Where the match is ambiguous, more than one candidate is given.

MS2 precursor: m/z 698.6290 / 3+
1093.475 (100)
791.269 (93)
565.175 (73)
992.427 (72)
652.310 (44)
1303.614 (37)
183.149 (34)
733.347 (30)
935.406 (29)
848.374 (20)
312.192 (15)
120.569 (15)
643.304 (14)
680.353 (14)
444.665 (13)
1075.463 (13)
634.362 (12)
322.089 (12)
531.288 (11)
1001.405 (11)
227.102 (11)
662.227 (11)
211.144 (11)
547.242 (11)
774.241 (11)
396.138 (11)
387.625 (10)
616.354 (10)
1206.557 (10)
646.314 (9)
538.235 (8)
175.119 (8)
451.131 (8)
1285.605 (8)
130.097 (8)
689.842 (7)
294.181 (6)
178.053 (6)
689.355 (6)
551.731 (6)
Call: C(pam)M(ox)ENPEPITGSDSDENLR
Probability correct: 90%
Elemental formula: C82H132N24O36S2 | Calculated monoisotopic mass: 2092.8677 Da | Intensity explained: 86% | Backbone bonds with an ion: 14 of 17 | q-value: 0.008 | Species: Caenorhabditis elegans | Residues whose order the peaks leave open: C1-M2, E15-L17
Fragment annotation:
ion	m/z
y1	175.12
internal PI-CO	183.15
internal PI	211.14
internal PE	227.10
internal PIT-H2O	294.18
internal PIT	312.19
b2	322.09
b3	451.13
y4	531.29
y10-H2O++	538.24
y10++	547.24
b4	565.18
y12-H2O++	643.30
y5	646.31
y12++	652.31
b5	662.23
y6	733.35
b6-NH3	774.24
b6	791.27
y7	848.37
y8	935.41
y9	992.43
b8	1001.41
y10-H2O	1075.46
y10	1093.48
y11	1206.56
y12-H2O	1285.61
y12	1303.61

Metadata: Sampled organism(s): Caenorhabditis elegans. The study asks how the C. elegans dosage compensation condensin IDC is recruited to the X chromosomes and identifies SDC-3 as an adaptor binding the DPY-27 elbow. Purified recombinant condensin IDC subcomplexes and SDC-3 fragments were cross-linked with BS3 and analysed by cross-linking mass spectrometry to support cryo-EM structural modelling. The sample: treatment: BS3 cross-linking; dose: 0.5 mM BS3; extract: in-gel trypsin digest of cross-linked bands. The proteins were cleaved with trypsin. Run on Orbitrap Ascend.